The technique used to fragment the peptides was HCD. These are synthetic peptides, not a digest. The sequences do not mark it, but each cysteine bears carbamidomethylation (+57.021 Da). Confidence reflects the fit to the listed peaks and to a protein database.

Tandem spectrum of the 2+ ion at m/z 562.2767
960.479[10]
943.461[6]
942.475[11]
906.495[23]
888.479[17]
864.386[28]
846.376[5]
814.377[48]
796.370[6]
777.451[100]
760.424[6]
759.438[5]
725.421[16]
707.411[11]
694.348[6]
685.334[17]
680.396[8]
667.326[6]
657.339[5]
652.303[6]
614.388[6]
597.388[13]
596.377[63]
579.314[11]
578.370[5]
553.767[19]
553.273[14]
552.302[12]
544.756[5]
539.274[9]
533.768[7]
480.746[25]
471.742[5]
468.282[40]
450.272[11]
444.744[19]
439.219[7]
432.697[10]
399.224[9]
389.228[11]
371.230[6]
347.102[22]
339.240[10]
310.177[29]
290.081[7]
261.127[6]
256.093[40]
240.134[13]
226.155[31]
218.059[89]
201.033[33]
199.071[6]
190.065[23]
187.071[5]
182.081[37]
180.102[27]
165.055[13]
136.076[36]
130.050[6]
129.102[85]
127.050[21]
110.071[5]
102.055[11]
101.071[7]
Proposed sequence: GCEPKLEKY
Probability correct: 99%
Mods: only the fixed ones; Elemental formula: C49H78N12O16S; Monoisotopic mass: 1122.5379 Da; Precursor error: +0.8 ppm; Share of listed intensity explained: 62%; Cleavages seen: 8 of 8
Ion assignments:
960.479[10] <none>
943.461[6] <none>
942.475[11] <b8>
906.495[23] <y7>
888.479[17] <y7-H2O>
864.386[28] <none>
846.376[5] <none>
814.377[48] <b7>
796.370[6] <b7-H2O>
777.451[100] <y6>
760.424[6] <y6-NH3>
759.438[5] <y6-H2O>
725.421[16] <none>
707.411[11] <none>
694.348[6] <none>
685.334[17] <b6>
680.396[8] <y5>
667.326[6] <b6-H2O>
657.339[5] <a6>
652.303[6] <none>
614.388[6] <none>
597.388[13] <none>
596.377[63] <int. PKLEK>
579.314[11] <none>
578.370[5] <none>
553.767[19] <prec-NH3^2>
553.273[14] <prec-H2O^2>
552.302[12] <y4>
544.756[5] <none>
539.274[9] <none>
533.768[7] <y8^2>
480.746[25] <none>
471.742[5] <b8^2>
468.282[40] <int. EPKL>
450.272[11] <none>
444.744[19] <y7-H2O^2>
439.219[7] <y3>
432.697[10] <none>
399.224[9] <none>
389.228[11] <y6^2>
371.230[6] <int. KLE>
347.102[22] <b3>
339.240[10] <int. PKL>
310.177[29] <y2>
290.081[7] <int. CE>
261.127[6] <none>
256.093[40] <none>
240.134[13] <none>
226.155[31] <int. PK>
218.059[89] <b2>
201.033[33] <none>
199.071[6] <none>
190.065[23] <a2>
187.071[5] <none>
182.081[37] <y1>
180.102[27] <none>
165.055[13] <none>
136.076[36] <Imm-Y>
130.050[6] <none>
129.102[85] <none>
127.050[21] <none>
110.071[5] <none>
102.055[11] <Imm-E>
101.071[7] <none>